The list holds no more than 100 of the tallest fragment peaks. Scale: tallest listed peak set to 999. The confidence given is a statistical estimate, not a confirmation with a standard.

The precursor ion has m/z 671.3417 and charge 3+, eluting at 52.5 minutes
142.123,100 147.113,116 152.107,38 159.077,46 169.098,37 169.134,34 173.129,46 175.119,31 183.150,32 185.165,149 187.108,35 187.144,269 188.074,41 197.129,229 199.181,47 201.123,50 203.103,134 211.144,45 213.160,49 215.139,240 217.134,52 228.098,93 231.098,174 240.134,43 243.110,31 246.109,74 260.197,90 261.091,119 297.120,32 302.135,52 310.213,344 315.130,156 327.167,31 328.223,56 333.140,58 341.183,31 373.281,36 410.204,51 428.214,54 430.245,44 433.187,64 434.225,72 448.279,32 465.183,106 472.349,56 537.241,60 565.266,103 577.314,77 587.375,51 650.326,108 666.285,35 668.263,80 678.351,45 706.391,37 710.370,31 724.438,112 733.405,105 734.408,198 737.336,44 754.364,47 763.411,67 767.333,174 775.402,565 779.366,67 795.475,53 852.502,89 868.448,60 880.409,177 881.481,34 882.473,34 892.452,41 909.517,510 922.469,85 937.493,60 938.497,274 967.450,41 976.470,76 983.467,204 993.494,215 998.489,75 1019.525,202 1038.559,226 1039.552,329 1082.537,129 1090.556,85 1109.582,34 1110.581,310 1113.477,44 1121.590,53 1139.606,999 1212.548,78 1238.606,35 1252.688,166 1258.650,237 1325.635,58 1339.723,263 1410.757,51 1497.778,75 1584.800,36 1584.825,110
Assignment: FNQNLHPAAPFPLMTGEK
P(correct): 99%
Modified residues: none
Chemical formula: C92H138N24O25S
Intensity explained: 15%
Bonds covered: 7 of 17
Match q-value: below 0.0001
Observed mass: 2011.003 Da
Residues the ladder does not order: F1-H6, P7-A9, P10-F11, T15-E17
Explained peaks:
mz,ion
147.11,y1
434.23,y4
565.27,y5
678.35,y6
775.40,y7
1019.53,y9
1258.65,y12
754.36,b6
993.49,b9
737.34,b6-NH3
976.47,b9-NH3
Likely also present: LTLVSSASITEGGAHDVILK, charge 3, m/z 671.04; its peaks: b2 215.14, y2 260.20, b3 328.22, y3 373.28, y4 472.35, y5 587.38, y6 724.44, y7 795.48, y9 909.52, y10 1038.56, y11 1139.61, y12 1252.69, y13 1339.72, y14 1410.76, y16 1584.83

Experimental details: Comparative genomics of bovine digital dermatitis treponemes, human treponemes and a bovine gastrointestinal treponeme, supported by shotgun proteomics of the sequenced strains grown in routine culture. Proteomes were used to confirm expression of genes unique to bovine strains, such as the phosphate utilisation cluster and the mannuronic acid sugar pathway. Recorded for this sample: organism: Treponema phagedenis; material: cell pellet. Digestion protease: trypsin. Spectra were acquired on Q Exactive.